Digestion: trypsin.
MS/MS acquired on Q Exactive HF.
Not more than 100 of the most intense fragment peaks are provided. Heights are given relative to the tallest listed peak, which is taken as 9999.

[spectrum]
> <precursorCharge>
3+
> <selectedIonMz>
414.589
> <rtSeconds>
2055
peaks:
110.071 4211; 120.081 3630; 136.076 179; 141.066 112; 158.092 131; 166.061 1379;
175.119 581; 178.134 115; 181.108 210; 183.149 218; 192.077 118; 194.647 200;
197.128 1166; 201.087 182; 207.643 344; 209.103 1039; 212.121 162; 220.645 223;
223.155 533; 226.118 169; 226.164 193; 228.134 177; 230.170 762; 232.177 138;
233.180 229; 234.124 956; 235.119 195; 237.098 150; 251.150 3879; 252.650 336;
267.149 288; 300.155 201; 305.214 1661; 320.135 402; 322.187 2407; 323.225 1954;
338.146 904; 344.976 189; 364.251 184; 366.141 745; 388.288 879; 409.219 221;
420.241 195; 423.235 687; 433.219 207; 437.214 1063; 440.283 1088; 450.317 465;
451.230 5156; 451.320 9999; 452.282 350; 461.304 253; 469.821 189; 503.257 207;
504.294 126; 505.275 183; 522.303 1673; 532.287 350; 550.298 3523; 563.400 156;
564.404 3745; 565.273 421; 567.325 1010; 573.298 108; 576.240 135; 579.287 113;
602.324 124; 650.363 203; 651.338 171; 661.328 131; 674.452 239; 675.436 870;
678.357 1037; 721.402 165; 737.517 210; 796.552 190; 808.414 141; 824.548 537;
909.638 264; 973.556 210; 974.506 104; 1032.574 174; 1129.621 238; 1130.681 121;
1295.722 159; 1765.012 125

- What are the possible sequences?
  IHAEVQLK(+304.21)
Probability correct: 99%

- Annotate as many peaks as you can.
  y1 (451.32) | b4 (451.23) | imm(H) (110.07) | b2 (251.15) | y2 (564.40) | b5 (550.30) | b3 (322.19) | a5 (522.30) | tag ion (305.21) | HAEV internal (437.21) | HA internal (209.10) | b6 (678.36) | HAE internal (338.15) | y3-NH3 (675.44) | a4 (423.24) | a2 (223.16) | HAE-H2O internal (320.14) | b5-H2O (532.29) | y3-H2O (674.45) | HA-CO internal (181.11) | b4-H2O (433.22) | a6 (650.36) | AEV internal (300.16) | y1++ (226.16) | AE internal (201.09) | VQ internal (228.13) | b4++ (226.12) | b6-NH3 (661.33)

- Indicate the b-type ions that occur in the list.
  b2, b3, b4, b5 and b6.